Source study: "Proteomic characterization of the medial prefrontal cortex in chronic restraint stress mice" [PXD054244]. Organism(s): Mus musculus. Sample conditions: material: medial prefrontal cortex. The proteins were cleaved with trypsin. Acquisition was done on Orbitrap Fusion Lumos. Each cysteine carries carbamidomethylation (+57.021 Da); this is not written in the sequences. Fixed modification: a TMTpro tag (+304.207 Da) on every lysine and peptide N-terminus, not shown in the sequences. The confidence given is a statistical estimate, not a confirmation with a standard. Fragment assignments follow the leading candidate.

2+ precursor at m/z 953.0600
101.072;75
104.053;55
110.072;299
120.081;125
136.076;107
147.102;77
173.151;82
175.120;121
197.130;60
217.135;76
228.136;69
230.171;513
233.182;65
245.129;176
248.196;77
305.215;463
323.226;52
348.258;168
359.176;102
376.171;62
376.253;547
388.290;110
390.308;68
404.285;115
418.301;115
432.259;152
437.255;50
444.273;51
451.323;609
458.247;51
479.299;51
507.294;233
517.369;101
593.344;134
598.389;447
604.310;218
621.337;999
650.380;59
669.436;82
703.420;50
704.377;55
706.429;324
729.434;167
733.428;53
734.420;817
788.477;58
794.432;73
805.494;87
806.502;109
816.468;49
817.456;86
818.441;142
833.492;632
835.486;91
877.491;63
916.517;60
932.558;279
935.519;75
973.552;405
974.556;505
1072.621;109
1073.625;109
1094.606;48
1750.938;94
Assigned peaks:
m/z 621.337: b3
m/z 734.420: b4
m/z 833.492: b5
m/z 451.323: y1
m/z 376.253: b1
m/z 305.215: cleaved tag
m/z 598.389: y2
m/z 973.552: y5
m/z 706.429: a4
m/z 932.558: b6
m/z 507.294: b2
m/z 604.310: b3-17
m/z 245.129: internal-PF
m/z 348.258: a1
m/z 729.434: y3
m/z 593.344: a3
m/z 120.081: immonium F
m/z 1073.625: y6 isotope
m/z 1072.621: y6
m/z 359.176: internal-MNI
m/z 805.494: a5
m/z 217.135: internal-PF-28
m/z 228.136: internal-NI
m/z 376.171: internal-PFM
m/z 197.130: internal-VP
m/z 104.053: immonium M
m/z 458.247: internal-MNIV
m/z 479.299: a2
m/z 816.468: b5-17
Candidate peptides:
* AMNIVVPFMFK (prob. 99%)
Calculated monoisotopic mass: 1904.0913 Da; Precursor mass error: +7.4 ppm; Matched intensity: 66%; Cleavages seen: 9 of 10; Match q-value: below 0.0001; Protein: Iron-sulfur clusters transporter ABCB7, mitochondrial (Abcb7, Q61102); Residues: 152-162; Observed mass: 1904.105 Da; Order not shown by the fragments: P7-F8